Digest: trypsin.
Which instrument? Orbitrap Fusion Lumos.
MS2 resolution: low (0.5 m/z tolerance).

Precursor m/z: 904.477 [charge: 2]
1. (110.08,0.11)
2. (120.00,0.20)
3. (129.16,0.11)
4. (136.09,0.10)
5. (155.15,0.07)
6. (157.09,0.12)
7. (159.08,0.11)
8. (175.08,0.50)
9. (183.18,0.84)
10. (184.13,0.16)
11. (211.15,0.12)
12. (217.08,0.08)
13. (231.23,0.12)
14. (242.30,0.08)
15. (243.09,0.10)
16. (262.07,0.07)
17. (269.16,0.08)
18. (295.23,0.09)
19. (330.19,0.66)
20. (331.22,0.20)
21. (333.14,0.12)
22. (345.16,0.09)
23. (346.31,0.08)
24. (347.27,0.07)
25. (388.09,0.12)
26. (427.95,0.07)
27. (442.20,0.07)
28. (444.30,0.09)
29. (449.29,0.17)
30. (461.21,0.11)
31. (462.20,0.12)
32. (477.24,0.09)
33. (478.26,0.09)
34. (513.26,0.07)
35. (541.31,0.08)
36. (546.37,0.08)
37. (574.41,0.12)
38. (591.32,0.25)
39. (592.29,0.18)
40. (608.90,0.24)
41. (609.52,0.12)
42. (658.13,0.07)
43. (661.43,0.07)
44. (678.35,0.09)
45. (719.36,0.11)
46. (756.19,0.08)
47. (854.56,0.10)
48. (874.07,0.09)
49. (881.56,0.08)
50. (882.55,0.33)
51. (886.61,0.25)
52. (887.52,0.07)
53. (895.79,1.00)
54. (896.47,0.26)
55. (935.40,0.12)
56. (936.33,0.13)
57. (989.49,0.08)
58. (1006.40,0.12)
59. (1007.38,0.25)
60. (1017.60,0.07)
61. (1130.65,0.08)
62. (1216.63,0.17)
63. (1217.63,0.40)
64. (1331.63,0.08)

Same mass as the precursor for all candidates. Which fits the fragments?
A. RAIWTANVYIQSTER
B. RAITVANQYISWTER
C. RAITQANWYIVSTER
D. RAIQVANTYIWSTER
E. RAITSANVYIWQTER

Candidate B. Matched fragment ions of the b and y series: 2 for A, 11 for B, 5 for C, 6 for D and 3 for E.

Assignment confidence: high
Peak labels: 129.16 [a_1]; 136.09 [Imm-Y]; 157.09 [y_1-H2O]; 159.08 [Imm-W]; 175.08 [y_1]; 211.15 [b_2-NH3]; 388.09 [y_3-NH3]; 427.95 [b_8++]; 442.20 [b_4]; 513.26 [a_5]; 541.31 [b_5]; 591.32 [y_4]; 609.52 [b_11++]; 661.43 [y_5-NH3]; 678.35 [y_5]; 854.56 [b_8]; 895.79 [prec-H2O++]; 989.49 [a_9]; 1017.60 [b_9]; 1130.65 [b_10]; 1217.63 [b_11]